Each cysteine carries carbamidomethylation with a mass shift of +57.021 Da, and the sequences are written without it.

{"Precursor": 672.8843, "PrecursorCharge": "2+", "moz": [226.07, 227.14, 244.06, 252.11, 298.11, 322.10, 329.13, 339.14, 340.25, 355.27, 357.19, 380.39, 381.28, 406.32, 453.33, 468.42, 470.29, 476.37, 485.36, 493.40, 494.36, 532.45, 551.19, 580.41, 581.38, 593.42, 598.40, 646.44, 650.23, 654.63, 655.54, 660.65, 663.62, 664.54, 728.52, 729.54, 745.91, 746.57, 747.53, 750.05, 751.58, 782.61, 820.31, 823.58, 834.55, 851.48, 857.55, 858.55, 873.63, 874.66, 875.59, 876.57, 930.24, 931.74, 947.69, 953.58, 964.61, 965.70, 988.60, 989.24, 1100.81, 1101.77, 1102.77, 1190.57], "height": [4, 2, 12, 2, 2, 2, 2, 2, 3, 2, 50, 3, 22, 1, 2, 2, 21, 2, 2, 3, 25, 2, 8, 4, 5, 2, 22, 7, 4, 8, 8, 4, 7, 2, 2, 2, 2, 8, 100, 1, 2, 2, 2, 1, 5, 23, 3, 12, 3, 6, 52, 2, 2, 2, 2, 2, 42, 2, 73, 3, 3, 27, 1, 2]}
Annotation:
y3: 381.28
y4: 494.36
y5: 593.42
y7: 747.53
y8: 875.59
y9: 988.60
y10: 1101.77
b2: 244.06
b3: 357.19
b4: 470.29
b5: 598.40
b8: 851.48
b9: 964.61
y7-H2O: 729.54
y8-H2O: 857.55
y8-NH3: 858.55
b2-H2O: 226.07
b3-H2O: 339.14
b3-NH3: 340.25
b4-NH3: 453.33
b5-H2O: 580.41
b5-NH3: 581.38
b8-NH3: 834.55
b9-NH3: 947.69
y8+i: 876.57
b9+i: 965.70
y10+i: 1102.77
Match: NEIIQPGVLPEK(+8), probability 0.99
Elemental formula: C54[13C]6H101N13[15N]2O19
Calculated mass: 1343.7540 Da
Bonds covered: 7 of 11
Protein: Serine--tRNA ligase (serS, A6QD48)
Residues: 242-253
Species: Staphylococcus aureus
Measured neutral mass: 1343.754 Da

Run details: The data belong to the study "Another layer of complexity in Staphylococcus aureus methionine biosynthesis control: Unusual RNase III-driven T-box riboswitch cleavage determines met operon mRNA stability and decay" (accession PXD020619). Species of origin: Staphylococcus aureus subsp. aureus str. Newman. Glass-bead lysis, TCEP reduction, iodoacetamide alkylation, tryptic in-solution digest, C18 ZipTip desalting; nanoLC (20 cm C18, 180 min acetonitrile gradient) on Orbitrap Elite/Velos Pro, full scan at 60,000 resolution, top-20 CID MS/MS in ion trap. Experimental condition: strain: Newman; material: cells; medium: chemically defined medium without methionine; treatment: methionine addition after methionine deprivation; dose: 10 mM methionine. Peptides were produced with trypsin as the protease. Fragments were measured at unit resolution, so match them within 0.5 m/z.